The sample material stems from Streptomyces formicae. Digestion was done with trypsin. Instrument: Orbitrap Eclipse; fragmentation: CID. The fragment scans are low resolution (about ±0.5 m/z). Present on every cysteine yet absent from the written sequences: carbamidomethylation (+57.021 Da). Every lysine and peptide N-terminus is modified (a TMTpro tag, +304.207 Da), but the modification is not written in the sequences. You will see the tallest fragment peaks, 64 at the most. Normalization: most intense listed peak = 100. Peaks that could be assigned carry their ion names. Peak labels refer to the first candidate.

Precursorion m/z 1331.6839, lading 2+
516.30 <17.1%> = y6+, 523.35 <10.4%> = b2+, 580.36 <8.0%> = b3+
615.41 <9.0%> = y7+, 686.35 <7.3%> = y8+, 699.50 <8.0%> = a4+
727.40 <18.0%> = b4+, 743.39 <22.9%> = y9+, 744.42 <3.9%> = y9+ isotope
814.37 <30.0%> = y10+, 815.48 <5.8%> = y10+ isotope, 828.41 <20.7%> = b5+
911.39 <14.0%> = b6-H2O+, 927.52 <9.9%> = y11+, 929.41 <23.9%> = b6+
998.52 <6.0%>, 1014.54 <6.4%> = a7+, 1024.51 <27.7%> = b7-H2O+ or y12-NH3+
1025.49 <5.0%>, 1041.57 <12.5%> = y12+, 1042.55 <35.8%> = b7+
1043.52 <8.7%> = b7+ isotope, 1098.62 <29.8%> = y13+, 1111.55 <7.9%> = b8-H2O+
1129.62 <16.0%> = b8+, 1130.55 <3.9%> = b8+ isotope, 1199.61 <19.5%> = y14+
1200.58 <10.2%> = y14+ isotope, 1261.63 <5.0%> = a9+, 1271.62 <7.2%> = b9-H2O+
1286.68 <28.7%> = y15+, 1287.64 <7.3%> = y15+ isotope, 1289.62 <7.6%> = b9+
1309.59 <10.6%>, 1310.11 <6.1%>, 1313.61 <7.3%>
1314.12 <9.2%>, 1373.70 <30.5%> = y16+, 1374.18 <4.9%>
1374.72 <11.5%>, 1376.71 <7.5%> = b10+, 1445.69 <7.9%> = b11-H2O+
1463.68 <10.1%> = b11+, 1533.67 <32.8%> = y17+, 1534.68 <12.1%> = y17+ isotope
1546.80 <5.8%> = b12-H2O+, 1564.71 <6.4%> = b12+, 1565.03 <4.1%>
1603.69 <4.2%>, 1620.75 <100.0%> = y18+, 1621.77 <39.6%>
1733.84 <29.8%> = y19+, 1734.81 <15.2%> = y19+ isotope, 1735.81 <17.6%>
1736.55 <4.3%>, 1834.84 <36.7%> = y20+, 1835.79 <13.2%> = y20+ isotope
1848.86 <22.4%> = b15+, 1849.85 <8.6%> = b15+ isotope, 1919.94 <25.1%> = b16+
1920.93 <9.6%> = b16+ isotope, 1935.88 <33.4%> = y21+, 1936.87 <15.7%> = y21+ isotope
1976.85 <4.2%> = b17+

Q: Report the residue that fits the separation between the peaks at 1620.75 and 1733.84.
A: It works out to 113.09, which fits leucine or isoleucine (L/I) (residue mass 113.08).

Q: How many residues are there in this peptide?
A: Number of residues: 25.

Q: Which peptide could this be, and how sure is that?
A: AFGFTTLSCSSTGNLAGAVGAAAAR
ID confidence: 99%
Other possibilities: -

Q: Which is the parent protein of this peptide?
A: Threonine synthase (J4032_34440, A0ABY3WX61), residues 155 to 179 (other genes whose proteins hold it: 1).

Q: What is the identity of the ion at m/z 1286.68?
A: The ion observed at m/z 1286.68 is y15+. It represents the last 15 residues (STGNLAGAVGAAAAR), charge 1+.

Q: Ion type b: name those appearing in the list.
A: b2, b3, b4, b5, b6, b7, b8, b9, b10, b11, b12, b15, b16 and b17.

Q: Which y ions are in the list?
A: y6, y7, y8, y9, y10, y11, y12, y13, y14, y15, y16, y17, y18, y19, y20 and y21.